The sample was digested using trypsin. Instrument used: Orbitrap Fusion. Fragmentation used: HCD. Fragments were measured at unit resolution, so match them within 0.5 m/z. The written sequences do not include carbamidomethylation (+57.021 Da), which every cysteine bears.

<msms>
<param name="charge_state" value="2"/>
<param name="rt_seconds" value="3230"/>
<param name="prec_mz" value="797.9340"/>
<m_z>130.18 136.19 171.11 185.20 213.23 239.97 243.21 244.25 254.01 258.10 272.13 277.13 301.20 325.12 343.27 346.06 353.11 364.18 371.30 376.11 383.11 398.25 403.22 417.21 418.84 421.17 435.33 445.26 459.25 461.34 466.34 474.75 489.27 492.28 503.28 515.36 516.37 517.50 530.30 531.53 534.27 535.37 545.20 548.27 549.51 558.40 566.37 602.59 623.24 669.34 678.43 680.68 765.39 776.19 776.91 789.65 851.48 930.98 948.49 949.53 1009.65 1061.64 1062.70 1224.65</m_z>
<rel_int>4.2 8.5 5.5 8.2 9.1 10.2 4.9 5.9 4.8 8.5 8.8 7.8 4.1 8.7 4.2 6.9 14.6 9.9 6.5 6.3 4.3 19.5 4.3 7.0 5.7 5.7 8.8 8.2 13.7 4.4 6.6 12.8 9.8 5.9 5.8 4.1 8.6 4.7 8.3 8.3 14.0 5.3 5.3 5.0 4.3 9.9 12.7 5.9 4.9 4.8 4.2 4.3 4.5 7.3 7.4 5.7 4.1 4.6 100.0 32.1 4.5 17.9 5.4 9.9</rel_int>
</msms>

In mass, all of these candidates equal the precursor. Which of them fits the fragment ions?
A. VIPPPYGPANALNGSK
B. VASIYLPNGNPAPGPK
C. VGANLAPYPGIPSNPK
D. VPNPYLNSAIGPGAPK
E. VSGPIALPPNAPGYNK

Answer B: VASIYLPNGNPAPGPK. The matched b and y ions number 1 for A, 16 for B, 4 for C, 1 for D and 2 for E.

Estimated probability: 99%
Fragment assignments: 130.18 -> y1-NH3, 136.19 -> immonium Y, 171.11 -> b2, 244.25 -> y2, 258.10 -> b3, 301.20 -> y3, 343.27 -> a4, 353.11 -> b4-H2O, 371.30 -> b4, 398.25 -> y4, 474.75 -> y10^2+, 516.37 -> b5-H2O, 534.27 -> b5, 535.37 -> b5 isotope, 548.27 -> y6-H2O, 566.37 -> y6, 669.34 -> y13^2+, 851.48 -> y9, 948.49 -> y10, 949.53 -> y10 isotope, 1061.64 -> y11, 1062.70 -> y11 isotope, 1224.65 -> y12